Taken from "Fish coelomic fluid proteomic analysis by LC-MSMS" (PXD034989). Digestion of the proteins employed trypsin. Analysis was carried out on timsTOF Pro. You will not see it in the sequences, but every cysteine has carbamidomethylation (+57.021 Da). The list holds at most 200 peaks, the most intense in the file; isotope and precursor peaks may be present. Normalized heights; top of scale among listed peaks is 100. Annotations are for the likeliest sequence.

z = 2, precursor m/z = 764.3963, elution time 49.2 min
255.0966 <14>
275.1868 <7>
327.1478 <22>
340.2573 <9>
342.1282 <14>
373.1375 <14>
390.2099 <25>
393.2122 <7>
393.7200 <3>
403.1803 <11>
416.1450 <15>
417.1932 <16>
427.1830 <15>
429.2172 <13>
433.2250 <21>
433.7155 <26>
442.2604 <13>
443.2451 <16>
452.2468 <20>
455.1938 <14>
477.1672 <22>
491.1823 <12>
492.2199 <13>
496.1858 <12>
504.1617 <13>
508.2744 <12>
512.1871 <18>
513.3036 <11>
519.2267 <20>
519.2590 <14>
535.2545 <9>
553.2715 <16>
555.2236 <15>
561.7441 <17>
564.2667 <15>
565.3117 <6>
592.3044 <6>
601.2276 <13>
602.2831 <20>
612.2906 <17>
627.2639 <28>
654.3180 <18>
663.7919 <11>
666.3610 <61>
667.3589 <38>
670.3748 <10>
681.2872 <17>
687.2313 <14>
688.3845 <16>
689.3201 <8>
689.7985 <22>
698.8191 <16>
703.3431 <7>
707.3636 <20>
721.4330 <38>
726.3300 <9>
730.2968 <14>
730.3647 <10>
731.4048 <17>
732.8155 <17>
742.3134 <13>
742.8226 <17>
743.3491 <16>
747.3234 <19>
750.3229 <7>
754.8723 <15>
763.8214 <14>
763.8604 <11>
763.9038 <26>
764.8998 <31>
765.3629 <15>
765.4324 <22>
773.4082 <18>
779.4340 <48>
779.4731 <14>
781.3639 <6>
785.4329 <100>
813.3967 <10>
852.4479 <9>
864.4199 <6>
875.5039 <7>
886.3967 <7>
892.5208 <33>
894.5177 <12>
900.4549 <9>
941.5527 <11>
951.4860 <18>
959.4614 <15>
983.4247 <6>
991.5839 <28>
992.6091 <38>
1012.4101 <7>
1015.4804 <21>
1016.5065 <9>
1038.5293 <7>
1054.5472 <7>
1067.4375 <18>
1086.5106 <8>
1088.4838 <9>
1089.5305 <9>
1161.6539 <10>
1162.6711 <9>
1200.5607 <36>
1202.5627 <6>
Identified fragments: y6 688.3845; y7 785.4329; y7^2 393.2122; y8 900.4549; y9 1015.4804; y10 1086.5106; y11 1200.5607; b4 442.2604; b5 513.3036; b7 743.3491; y7-CH4SO 721.4330; y9-CH4SO 951.4860; y10-NH3^2 535.2545; b7-NH3 726.3300
Putative peptide: TLINADDPPM[Oxidation]AVVR
Certainty: good
Mods: oxidation on M10
Theoretical neutral mass: 1526.7763 Da
Explained intensity: 18%
Bond coverage: 6 of 13
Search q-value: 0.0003
Neutral mass: 1526.778 Da
Likely also present: SESSM[Oxidation]VIIIYSQR, charge 2, m/z 764.89; its peaks: y3 390.2099; y4 553.2715; y6 779.4340; y7 892.5208; y8 991.5839